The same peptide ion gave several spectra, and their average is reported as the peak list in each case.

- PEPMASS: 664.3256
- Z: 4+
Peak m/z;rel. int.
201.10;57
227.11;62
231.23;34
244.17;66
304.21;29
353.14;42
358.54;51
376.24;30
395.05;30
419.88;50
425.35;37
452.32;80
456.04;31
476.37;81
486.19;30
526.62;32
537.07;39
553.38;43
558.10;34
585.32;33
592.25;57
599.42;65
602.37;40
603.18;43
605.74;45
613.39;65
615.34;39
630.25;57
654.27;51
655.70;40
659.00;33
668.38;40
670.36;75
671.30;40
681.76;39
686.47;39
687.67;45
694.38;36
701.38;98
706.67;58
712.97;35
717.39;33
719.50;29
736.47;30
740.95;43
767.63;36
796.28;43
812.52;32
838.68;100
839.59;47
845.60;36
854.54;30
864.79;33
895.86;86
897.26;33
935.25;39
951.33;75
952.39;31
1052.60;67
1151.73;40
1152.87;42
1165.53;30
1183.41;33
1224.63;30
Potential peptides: {"HSQVFSTAEDN(deam)QSAVTIHVLQGER": 0.99}
Monoisotopic mass: 2653.2732 Da | Bond coverage: 11 of 23 | Protein match: Chaperone protein DnaK (dnaK, P0A6Y8) | Order not shown by the fragments: H1-Q3, T7-N11, S13-V15, T16-I17, L20-G22, E23-R24
Identified fragments: [(304.21, "y2"), (602.37, "y5"), (701.38, "y6"), (838.68, "y7"), (1052.60, "y9"), (655.70, "y12²⁺"), (719.50, "y13²⁺"), (353.14, "b3"), (452.32, "b4"), (599.42, "b5"), (686.47, "b6"), (1151.73, "y10 or y21²⁺"), (839.59, "y7+i")]

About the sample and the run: The sample is from Escherichia coli. Fragmented by HCD. Fragments were measured at unit resolution, so match them within 0.5 m/z.